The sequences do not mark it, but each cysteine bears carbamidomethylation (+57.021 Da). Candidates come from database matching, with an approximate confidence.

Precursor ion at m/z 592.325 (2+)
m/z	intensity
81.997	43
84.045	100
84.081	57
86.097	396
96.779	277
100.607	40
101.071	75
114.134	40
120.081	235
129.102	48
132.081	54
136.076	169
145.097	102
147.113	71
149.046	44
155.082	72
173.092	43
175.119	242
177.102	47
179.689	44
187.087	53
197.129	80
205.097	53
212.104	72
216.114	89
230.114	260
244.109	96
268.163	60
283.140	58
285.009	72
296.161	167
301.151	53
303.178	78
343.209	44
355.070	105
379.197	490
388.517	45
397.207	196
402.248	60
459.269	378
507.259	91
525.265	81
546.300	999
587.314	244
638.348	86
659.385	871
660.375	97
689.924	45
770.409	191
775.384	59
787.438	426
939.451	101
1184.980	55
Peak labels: 84.045 = a1; 86.097 = imm L/I; 101.071 = imm Q; 145.097 = int(AT-CO); 155.082 = int(AT-H2O); 173.092 = int(AT); 175.119 = y1; 197.129 = a2; 212.104 = int(TQ-H2O); 230.114 = int(TQ); 268.163 = a3; 283.140 = int(ATQ-H2O); 296.161 = b3; 301.151 = int(ATQ); 303.178 = y2; 379.197 = b4-H2O; 397.207 = b4; 402.248 = y3; 459.269 = y4; 507.259 = b5-H2O; 525.265 = b5; 546.300 = y5; 638.348 = b6; 659.385 = y6; 770.409 = y7-NH3; 787.438 = y7
Interpretation: [-17.0265]-QLATQLSGVQR [0.99]
Calculated mass: 1182.6357 Da
Bond coverage: 8 of 10
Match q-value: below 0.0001
Protein match: Enterobactin synthase component F (entF, Q8XBV9)
Taxon: Escherichia coli
Precursor neutral mass: 1182.635 Da
Order not shown by the fragments: Q1-A3

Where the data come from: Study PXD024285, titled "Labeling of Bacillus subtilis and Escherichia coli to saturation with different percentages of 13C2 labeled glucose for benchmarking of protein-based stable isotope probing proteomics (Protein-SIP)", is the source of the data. The study covers Escherichia coli and Bacillus subtilis subsp. subtilis 6051-HGW. Conditions of this sample: strain: K12; material: cells; medium: M9 minimal medium with glucose; treatment: glucose-2-13C labeling; dose: 0% 13C2 glucose (natural abundance). The protease here was trypsin. Instrument = Q Exactive Plus; fragmentation = HCD.